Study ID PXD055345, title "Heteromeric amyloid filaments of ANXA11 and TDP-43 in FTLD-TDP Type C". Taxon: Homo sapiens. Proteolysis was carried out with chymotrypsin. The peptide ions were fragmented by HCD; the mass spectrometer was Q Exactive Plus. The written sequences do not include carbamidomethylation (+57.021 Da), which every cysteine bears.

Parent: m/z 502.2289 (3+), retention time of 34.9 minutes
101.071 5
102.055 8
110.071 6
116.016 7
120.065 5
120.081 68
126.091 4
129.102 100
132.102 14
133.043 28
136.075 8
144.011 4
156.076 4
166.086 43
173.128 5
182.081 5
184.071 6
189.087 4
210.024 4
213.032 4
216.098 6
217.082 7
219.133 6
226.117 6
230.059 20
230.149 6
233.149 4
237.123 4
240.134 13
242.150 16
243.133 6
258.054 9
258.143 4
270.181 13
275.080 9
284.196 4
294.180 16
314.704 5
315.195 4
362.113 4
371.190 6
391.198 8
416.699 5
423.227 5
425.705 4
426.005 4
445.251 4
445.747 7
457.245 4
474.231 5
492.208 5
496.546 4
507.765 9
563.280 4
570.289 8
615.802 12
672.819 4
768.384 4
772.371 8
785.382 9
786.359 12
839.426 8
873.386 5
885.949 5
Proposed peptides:
- CNSETKSQFEKF [confident, 99%]
Elemental formula: C64H97N17O23S
Mass error: -1.0 ppm
Share of listed intensity explained: 39%
Cleavages seen: 10 of 11
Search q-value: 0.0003
Protein match: Kynurenine--oxoglutarate transaminase 3 (KYAT3, Q6YP21)
Protein's organism: Homo sapiens
Neutral mass: 1503.665 Da
Residues the ladder does not order: S7-Q8
Matched peaks:
101.071 5 immonium Q
102.055 8 immonium E
110.071 6 none
116.016 7 none
120.065 5 none
120.081 68 immonium F
126.091 4 none
129.102 100 none
132.102 14 none
133.043 28 a1
136.075 8 none
144.011 4 none
156.076 4 none
166.086 43 y1
173.128 5 none
182.081 5 none
184.071 6 none
189.087 4 none
210.024 4 none
213.032 4 none
216.098 6 none
217.082 7 none
219.133 6 none
226.117 6 none
230.059 20 none
230.149 6 none
233.149 4 none
237.123 4 none
240.134 13 none
242.150 16 none
243.133 6 none
258.054 9 b2-NH3
258.143 4 none
270.181 13 none
275.080 9 b2
284.196 4 none
294.180 16 y2
314.704 5 none
315.195 4 none
362.113 4 b3
371.190 6 none
391.198 8 none
416.699 5 none
423.227 5 y3
425.705 4 none
426.005 4 none
445.251 4 none
445.747 7 none
457.245 4 y7 2+
474.231 5 none
492.208 5 internal SQFE
496.546 4 precursor-NH3 3+
507.765 9 y8 2+
563.280 4 y9-H2O 2+
570.289 8 y4
615.802 12 y10 2+
672.819 4 y11 2+
768.384 4 none
772.371 8 none
785.382 9 y6
786.359 12 none
839.426 8 none
873.386 5 none
885.949 5 none